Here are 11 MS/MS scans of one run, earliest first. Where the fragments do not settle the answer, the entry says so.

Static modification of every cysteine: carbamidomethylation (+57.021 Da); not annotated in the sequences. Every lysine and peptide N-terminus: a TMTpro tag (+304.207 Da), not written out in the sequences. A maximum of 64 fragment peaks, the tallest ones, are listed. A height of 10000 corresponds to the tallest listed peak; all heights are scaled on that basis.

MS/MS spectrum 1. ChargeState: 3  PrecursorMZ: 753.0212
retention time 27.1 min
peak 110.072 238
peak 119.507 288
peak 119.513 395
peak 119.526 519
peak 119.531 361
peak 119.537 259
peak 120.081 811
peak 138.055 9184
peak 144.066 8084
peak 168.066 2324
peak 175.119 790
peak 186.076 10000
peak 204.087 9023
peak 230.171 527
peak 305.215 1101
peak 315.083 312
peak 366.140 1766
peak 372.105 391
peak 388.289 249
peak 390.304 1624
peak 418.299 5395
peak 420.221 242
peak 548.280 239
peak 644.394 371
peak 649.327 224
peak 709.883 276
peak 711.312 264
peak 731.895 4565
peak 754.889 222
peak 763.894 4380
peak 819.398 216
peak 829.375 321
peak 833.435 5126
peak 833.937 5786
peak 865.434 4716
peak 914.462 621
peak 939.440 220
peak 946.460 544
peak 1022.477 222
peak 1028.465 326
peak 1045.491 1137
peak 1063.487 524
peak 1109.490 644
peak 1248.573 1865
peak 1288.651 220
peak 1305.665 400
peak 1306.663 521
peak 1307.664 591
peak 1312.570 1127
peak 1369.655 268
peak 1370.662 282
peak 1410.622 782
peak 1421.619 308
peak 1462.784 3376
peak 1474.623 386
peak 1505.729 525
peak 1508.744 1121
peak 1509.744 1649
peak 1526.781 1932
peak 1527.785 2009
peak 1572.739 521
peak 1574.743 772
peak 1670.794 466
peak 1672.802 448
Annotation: nothing assigned
Sequence: no peptide assigned
Measured neutral mass: 2256.042 Da

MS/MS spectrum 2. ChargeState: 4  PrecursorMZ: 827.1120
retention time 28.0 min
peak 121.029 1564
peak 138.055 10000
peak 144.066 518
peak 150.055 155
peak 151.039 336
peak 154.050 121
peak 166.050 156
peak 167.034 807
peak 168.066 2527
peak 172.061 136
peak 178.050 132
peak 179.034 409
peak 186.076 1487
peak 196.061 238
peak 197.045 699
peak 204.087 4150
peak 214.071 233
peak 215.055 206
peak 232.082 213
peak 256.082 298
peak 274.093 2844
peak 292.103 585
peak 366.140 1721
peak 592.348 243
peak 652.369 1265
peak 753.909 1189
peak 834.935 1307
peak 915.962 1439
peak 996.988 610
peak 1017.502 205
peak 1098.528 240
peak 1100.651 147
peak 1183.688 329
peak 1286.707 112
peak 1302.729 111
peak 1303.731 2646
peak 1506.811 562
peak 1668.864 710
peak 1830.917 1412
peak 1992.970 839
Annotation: nothing assigned
Sequence: none found
Measured neutral mass: 3304.419 Da

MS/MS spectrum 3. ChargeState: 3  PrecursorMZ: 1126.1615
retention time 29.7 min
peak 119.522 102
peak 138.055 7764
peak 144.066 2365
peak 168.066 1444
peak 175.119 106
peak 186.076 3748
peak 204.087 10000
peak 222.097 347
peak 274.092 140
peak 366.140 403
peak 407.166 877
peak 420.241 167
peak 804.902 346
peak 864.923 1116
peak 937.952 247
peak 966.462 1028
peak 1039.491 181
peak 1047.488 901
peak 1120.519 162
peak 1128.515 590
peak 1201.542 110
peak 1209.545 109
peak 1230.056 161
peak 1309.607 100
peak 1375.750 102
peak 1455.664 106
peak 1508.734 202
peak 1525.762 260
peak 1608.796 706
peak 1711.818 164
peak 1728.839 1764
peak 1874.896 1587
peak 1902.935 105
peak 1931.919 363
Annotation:
175.119 y_1 +R
420.241 b_1 +D
966.462 b_6
138.055 ox HexNAc fragment
144.066 ox HexNAc fragment
168.066 ox HexNAc-2H2O
186.076 ox HexNAc-H2O
204.087 ox HexNAc
366.140 ox HexHexNAc
864.923 Y1 2+
937.952 Y1+Fuc 2+
1039.491 Y2+Fuc 2+
1047.488 Y3 2+
1128.515 Y4 2+
1209.545 Y5 2+
1525.762 Y0
1728.839 Y1
1874.896 Y1+Fuc
1931.919 Y2
Sequence: DEGLCSAN[+1850.6926]VTR (highly likely)
Elemental formula: C127[13C]7H223N23[15N]2O72S
Explained intensity: 90%
Measured neutral mass: 3375.463 Da

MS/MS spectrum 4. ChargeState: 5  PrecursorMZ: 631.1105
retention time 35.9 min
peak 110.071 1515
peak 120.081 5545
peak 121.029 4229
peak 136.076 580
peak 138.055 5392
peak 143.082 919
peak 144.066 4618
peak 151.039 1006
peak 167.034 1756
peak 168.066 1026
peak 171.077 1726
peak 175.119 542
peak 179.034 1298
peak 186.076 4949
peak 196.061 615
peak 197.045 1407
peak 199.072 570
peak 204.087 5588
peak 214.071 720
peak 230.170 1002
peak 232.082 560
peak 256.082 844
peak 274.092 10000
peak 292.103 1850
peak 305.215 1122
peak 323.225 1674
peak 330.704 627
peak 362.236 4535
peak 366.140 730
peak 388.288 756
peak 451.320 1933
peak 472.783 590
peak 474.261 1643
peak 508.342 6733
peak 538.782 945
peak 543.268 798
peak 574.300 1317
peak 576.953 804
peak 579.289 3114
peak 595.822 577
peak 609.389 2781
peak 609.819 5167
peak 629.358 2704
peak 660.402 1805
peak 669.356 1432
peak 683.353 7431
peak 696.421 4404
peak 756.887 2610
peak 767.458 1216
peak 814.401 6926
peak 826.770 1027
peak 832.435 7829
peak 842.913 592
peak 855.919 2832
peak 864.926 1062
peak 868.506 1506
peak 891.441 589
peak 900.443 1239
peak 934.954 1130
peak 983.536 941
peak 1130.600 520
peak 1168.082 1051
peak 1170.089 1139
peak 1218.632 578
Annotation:
451.320 y_1 +K
508.342 y_2 +G
609.389 y_3 +T
696.421 y_4 +S
767.458 y_5 +A
868.506 y_6 +T
983.536 y_7 +D
1130.600 y_8 +F
474.261 b_5 2+
538.782 b_6 2+ +E
574.300 b_7 2+ +A
1218.632 b_8 +A
609.819 b_8 2+
683.353 b_9 2+ +F
756.887 b_10 2+ +F
814.401 b_11 2+ +D
543.268 b_11 3+
864.926 b_12 2+ +T
576.953 b_12 3+
900.443 b_13 2+ +A
855.919 b_12-H2O 2+
891.441 b_13-H2O 2+
934.954 b_14-H2O 2+
138.055 ox HexNAc fragment
144.066 ox HexNAc fragment
168.066 ox HexNAc-2H2O
186.076 ox HexNAc-H2O
204.087 ox HexNAc
274.092 ox NeuAc-H2O
292.103 ox NeuAc
366.140 ox HexHexNAc
832.435 Y0 3+
143.082 internal AA
110.071 immonium H
120.081 immonium F
305.215 cleaved tag
Sequence: HRHPDEAAFFDTASTGK plus O-linked sugar of composition HexNAc1Hex1NeuAc1 (+656.228 Da), site not determined (highly likely)
Measured neutral mass: 3150.516 Da

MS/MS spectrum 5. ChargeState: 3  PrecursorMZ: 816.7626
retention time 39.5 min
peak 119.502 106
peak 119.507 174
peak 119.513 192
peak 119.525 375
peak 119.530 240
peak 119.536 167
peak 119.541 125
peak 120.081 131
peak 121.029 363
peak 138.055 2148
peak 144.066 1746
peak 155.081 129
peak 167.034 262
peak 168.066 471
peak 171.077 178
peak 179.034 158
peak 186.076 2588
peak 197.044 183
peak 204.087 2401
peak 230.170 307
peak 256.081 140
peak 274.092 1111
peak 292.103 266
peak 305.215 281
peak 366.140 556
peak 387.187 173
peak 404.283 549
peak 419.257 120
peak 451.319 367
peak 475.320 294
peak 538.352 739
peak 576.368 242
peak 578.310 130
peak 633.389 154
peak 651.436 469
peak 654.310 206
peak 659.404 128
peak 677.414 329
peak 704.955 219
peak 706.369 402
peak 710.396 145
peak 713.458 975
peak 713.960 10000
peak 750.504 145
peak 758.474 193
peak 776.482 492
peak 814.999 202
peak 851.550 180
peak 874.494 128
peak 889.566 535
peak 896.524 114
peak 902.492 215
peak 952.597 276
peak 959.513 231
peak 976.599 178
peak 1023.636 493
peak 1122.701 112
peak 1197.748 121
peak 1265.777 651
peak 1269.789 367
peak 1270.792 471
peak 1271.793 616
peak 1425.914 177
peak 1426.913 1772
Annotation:
451.319 y_1 +K
538.352 y_2 +S
651.436 y_3 +I
750.504 y_4 +V
851.550 y_5 +T
952.597 y_6 +T
1023.636 y_7 +A
404.283 b_1 +V
475.320 b_2 +A
576.368 b_3 +T
677.414 b_4 +T
776.482 b_5 +V
889.566 b_6 +I
976.599 b_7 +S
659.404 b_4-H2O
758.474 b_5-H2O
138.055 ox HexNAc fragment
144.066 ox HexNAc fragment
168.066 ox HexNAc-2H2O
186.076 ox HexNAc-H2O
204.087 ox HexNAc
274.092 ox NeuAc-H2O
292.103 ox NeuAc
366.140 ox HexHexNAc
713.960 Y0 2+
1426.913 Y0
305.215 cleaved tag
Sequence: VATTVISK, carrying O-linked sugar of composition HexNAc2Hex2NeuAc1 (+1021.360 Da) at an undetermined site (highly likely)
Measured neutral mass: 2447.266 Da

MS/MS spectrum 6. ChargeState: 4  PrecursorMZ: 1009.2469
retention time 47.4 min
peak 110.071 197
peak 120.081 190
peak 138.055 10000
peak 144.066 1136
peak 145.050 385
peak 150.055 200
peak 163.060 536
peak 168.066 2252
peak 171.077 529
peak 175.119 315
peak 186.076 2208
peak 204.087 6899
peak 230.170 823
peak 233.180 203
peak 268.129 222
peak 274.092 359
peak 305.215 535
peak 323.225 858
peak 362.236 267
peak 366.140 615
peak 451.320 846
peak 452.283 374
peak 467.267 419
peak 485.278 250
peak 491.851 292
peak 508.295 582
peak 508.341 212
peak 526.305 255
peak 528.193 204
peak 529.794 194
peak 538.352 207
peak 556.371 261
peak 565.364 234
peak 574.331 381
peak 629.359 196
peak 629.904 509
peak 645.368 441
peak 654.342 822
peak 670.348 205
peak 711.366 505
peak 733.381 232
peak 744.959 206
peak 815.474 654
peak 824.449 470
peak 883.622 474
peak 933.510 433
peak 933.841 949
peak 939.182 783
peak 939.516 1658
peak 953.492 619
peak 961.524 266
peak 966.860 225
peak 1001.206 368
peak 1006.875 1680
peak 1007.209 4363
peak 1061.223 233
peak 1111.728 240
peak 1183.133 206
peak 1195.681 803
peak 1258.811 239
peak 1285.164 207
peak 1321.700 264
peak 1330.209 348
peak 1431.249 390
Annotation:
451.320 y_1 +K
883.622 y_2 +K
491.851 y_3 2+ +V
1111.728 y_4 +E
556.371 y_4 2+
1258.811 y_5 +F
629.904 y_5 2+
452.283 b_1 +F
654.342 b_3 +SD
711.366 b_4 +G
824.449 b_5 +L
953.492 b_6 +E
138.055 ox HexNAc fragment
144.066 ox HexNAc fragment
168.066 ox HexNAc-2H2O
186.076 ox HexNAc-H2O
204.087 ox HexNAc
366.140 ox HexHexNAc
528.193 ox Hex2HexNAc
939.182 Y0 3+
1006.875 Y1 3+
120.081 immonium F
305.215 cleaved tag
939.516 Y0 3+ iso1
1007.209 Y1 3+ iso1
Sequence: FSDGLESN[+1216.4229]SSTQFEVKK with an M+2 precursor (highly likely)
Elemental formula: C152[13C]21H278N26[15N]6O75
Explained intensity: 73%
Measured neutral mass: 4032.958 Da (M+2 peak)

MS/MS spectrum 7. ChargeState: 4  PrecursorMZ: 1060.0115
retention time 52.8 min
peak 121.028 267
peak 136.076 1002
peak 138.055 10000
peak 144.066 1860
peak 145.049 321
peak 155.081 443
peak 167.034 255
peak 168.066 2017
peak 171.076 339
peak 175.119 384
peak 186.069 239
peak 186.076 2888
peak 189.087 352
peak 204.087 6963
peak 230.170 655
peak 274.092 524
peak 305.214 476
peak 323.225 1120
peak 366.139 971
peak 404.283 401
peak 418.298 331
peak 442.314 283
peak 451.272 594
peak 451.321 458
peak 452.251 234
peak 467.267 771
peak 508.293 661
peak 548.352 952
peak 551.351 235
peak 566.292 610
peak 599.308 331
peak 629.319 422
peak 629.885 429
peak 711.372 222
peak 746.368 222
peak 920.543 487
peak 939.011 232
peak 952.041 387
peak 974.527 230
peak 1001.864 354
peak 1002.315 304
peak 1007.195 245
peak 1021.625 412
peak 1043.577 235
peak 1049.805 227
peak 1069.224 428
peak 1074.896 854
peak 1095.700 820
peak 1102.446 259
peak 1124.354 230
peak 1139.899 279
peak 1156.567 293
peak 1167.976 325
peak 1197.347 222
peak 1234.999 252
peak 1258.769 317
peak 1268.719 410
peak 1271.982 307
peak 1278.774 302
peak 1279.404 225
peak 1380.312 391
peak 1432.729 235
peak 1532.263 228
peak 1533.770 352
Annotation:
451.321 y_1 +K
442.314 y_2 2+ +K
1095.700 y_4 +PD
548.352 y_4 2+
1258.769 y_5 +Y
629.885 y_5 2+
404.283 b_1 +V
551.351 b_2 +F
138.055 ox HexNAc fragment
144.066 ox HexNAc fragment
168.066 ox HexNAc-2H2O
186.076 ox HexNAc-H2O
204.087 ox HexNAc
366.139 ox HexHexNAc
1007.195 Y0 3+
1074.896 Y1 3+
136.076 immonium Y
305.214 cleaved tag
Sequence: VFCNFTAGGETCLYPDKK carrying about 1216 Da of N-glycan of unsettled composition, taking the precursor as the M+1 isotope peak (highly likely)
Measured neutral mass: 4236.017 Da

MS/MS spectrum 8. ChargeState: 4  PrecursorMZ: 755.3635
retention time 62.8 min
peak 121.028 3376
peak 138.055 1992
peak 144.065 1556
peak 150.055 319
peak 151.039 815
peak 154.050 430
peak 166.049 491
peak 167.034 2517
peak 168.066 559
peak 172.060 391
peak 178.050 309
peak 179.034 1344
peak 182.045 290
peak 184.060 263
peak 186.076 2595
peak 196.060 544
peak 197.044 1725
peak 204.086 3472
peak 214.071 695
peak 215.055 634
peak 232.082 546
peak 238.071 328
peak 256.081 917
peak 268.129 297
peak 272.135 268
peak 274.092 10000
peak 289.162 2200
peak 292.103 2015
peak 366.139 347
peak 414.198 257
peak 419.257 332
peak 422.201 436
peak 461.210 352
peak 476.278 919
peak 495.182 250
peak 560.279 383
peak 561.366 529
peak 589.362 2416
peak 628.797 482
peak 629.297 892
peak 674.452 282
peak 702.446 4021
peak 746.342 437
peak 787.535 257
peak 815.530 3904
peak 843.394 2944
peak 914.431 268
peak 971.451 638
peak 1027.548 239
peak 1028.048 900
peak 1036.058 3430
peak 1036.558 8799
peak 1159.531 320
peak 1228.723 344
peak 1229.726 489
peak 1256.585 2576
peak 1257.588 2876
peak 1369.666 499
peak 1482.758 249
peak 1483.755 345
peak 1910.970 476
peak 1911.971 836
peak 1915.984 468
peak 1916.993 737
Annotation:
289.162 y_2 +NR
461.210 y_4 +GD
560.279 y_5 +V
746.342 y_7 +GE
843.394 y_8 +P
422.201 y_8 2+
914.431 y_9 +A
971.451 y_10 +G
1159.531 y_12 +ST
1256.585 y_13 +P
628.797 y_13 2+
1369.666 y_14 +L
1482.758 y_15 +L
419.257 b_1 +N
476.278 b_2 +G
589.362 b_3 +L
702.446 b_4 +L
815.530 b_5 +L
1228.723 b_10
272.135 y_2-NH3
561.366 a_3
674.452 a_4
787.535 a_5
138.055 ox HexNAc fragment
144.065 ox HexNAc fragment
168.066 ox HexNAc-2H2O
186.076 ox HexNAc-H2O
204.086 ox HexNAc
274.092 ox NeuAc-H2O
292.103 ox NeuAc
366.139 ox HexHexNAc
1036.058 Y0 2+
414.198 internal PSTGA
1229.726 b_10 iso1
1257.588 y_13 iso1
1483.755 y_15 iso1
Sequence: NGLLLPSTGAPGEVGDNR, carrying O-linked sugar of composition HexNAc1Hex1NeuAc2 (+947.323 Da) at an undetermined site (highly likely)
Measured neutral mass: 3017.425 Da

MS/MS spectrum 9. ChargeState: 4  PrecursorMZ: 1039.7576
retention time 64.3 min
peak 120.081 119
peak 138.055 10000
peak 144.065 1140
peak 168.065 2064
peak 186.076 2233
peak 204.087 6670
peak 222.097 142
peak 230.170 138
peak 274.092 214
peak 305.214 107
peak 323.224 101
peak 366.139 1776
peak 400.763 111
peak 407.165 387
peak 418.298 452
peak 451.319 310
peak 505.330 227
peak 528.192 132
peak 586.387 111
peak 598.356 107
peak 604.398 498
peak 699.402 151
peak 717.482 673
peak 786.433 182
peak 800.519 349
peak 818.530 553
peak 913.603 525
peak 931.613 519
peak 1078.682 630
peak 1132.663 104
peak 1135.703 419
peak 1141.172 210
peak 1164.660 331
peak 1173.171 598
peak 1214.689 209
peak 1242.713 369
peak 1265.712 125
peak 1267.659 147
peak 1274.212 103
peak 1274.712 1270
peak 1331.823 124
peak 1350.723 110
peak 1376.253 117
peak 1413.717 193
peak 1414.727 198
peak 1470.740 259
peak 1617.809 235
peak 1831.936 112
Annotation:
451.319 y_1 +K
598.356 y_2 +M[+15.9949]
699.402 y_3 +T
786.433 y_4 +S
1267.659 y_9
1414.727 y_10 +F
418.298 b_1 +I
505.330 b_2 +S
604.398 b_3 +V
717.482 b_4 +I
818.530 b_5 +T
931.613 b_6 +I
1078.682 b_7 +F
1135.703 b_8 +G
1331.823 b_10 +PV
1350.723 y_10-CH4SO
586.387 b_3-H2O
800.519 b_5-H2O
913.603 b_6-H2O
138.055 ox HexNAc fragment
144.065 ox HexNAc fragment
168.065 ox HexNAc-2H2O
186.076 ox HexNAc-H2O
204.087 ox HexNAc
366.139 ox HexHexNAc
528.192 ox Hex2HexNAc
1173.171 Y0 2+
1274.712 Y1 2+
1376.253 Y2 2+
120.081 immonium F
305.214 cleaved tag
Sequence: ISVITIFGPVNNSTM[+15.9949]K with an N-glycan of about 1810 Da, composition not settled, taking the precursor as the M+1 isotope peak (highly likely)
Measured neutral mass: 4155.001 Da

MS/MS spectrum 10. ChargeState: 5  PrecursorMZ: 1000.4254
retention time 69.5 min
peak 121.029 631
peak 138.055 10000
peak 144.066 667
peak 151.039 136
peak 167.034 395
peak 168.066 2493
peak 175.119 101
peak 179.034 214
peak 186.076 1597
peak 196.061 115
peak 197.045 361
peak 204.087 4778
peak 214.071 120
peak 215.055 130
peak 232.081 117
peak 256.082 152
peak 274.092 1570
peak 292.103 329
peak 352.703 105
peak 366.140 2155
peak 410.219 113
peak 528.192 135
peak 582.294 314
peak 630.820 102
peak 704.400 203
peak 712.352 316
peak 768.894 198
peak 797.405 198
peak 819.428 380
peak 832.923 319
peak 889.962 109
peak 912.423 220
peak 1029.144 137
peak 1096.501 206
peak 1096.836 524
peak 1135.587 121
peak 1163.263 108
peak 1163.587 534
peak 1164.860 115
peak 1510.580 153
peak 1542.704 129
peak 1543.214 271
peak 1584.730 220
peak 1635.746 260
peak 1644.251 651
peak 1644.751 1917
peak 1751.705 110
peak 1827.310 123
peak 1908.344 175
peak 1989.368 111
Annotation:
175.119 y_1 +R
704.400 b_4
352.703 b_4 2+
819.428 b_5 +D
410.219 b_5 2+
1163.587 b_8 +CAL
582.294 b_8 2+
630.820 b_9 2+ +P
712.352 b_10 2+ +Y
768.894 b_11 2+ +L
797.405 b_12 2+ +G
832.923 b_13 2+ +A
1135.587 a_8
138.055 ox HexNAc fragment
144.066 ox HexNAc fragment
168.066 ox HexNAc-2H2O
186.076 ox HexNAc-H2O
204.087 ox HexNAc
274.092 ox NeuAc-H2O
292.103 ox NeuAc
366.140 ox HexHexNAc
528.192 ox Hex2HexNAc
1096.501 Y1 3+
1542.704 Y0 2+
1644.251 Y1 2+
1096.836 Y1 3+ iso1
1543.214 Y0 2+ iso1
1644.751 Y1 2+ iso1
Sequence: GRADDCALPYLGAICYCDLFCN[+1913.6770]R (highly likely)
Elemental formula: C198[13C]7H322N40[15N]2O93S4
Explained intensity: 88%
Measured neutral mass: 4997.091 Da

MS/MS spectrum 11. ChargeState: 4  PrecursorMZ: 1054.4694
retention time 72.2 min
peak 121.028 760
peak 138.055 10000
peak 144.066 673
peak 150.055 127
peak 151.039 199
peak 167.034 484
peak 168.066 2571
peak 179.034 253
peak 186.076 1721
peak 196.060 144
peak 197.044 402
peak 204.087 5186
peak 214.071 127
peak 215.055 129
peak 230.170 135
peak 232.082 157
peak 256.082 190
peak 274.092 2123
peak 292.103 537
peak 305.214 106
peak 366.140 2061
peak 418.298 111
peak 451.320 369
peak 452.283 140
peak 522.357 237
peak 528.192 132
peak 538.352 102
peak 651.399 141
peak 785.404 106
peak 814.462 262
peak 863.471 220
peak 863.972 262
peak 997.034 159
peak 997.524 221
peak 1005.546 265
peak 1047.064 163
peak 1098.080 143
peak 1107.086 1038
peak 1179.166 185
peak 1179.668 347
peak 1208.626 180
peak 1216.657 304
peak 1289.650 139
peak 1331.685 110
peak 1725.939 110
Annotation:
451.320 y_1 +K
522.357 y_2 +A
651.399 y_3 +E
814.462 y_4 +Y
1216.657 y_8
1331.685 y_9 +D
452.283 b_1 +F
138.055 ox HexNAc fragment
144.066 ox HexNAc fragment
168.066 ox HexNAc-2H2O
186.076 ox HexNAc-H2O
204.087 ox HexNAc
274.092 ox NeuAc-H2O
292.103 ox NeuAc
366.140 ox HexHexNAc
528.192 ox Hex2HexNAc
1005.546 Y0 2+
1107.086 Y1 2+
1208.626 Y2 2+
1289.650 Y3 2+
305.214 cleaved tag
Sequence: FLN[+2204.7724]DTMAVYEAK (highly likely)
Elemental formula: C163[13C]14H282N22[15N]4O87S
Explained intensity: 84%
Measured neutral mass: 4213.848 Da

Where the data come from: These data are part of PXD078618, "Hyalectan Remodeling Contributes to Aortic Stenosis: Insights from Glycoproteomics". Sampled organism(s): Homo sapiens. Sample conditions: material: aortic valve leaflet; extract: guanidine HCl extract, glycopeptide enriched (HILIC-Z); multiplexed groups: control valve, noncalcified and calcified regions of diseased valve, pooled reference. The digestion used trypsin. Note that the data were acquired on Orbitrap Ascend with HCD fragmentation.